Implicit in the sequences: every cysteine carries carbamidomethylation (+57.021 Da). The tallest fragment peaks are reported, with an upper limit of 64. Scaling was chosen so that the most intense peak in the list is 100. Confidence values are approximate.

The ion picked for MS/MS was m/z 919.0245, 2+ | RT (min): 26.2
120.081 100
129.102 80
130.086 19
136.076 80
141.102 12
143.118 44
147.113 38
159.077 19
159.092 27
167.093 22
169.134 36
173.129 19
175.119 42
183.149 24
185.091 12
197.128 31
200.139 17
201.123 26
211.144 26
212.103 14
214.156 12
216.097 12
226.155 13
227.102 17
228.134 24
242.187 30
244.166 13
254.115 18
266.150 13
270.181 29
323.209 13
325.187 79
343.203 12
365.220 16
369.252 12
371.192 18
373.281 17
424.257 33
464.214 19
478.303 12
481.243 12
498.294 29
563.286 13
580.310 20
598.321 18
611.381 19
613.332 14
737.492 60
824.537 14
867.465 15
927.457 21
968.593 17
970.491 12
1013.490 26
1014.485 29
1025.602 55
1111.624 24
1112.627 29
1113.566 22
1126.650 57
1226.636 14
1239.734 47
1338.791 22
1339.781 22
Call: SSPVQVLTGGSSPPAVLIK [very strong]
Calculated mass: 1836.0357 Da; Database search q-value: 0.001; Stretches of unproven order: S1-V4, G10-S11, P13-V16
Ion assignments: 129.10 = y1-H2O; 130.09 = y1-NH3; 147.11 = y1; 216.10 = TGG internal; 242.19 = y2-H2O; 254.12 = b3-H2O; 266.15 = PPA internal; 325.19 = PVQ internal; 365.22 = PPAV internal; 371.19 = b4; 373.28 = y3; 424.26 = PVQV internal; 478.30 = PPAVL internal; 481.24 = b5-H2O; 580.31 = b6-H2O; 598.32 = b6; 737.49 = y7; 824.54 = y8; 968.59 = y10; 1025.60 = y11; 1126.65 = y12; 1239.73 = y13; 1338.79 = y14

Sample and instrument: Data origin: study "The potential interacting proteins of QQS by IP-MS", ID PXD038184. The origin of the sample is Arabidopsis thaliana. The sample: material: anthers; time: flower stage 12-15; extract: immunoprecipitate. Digestion: trypsin. Spectra from LTQ, fragmentation method HCD.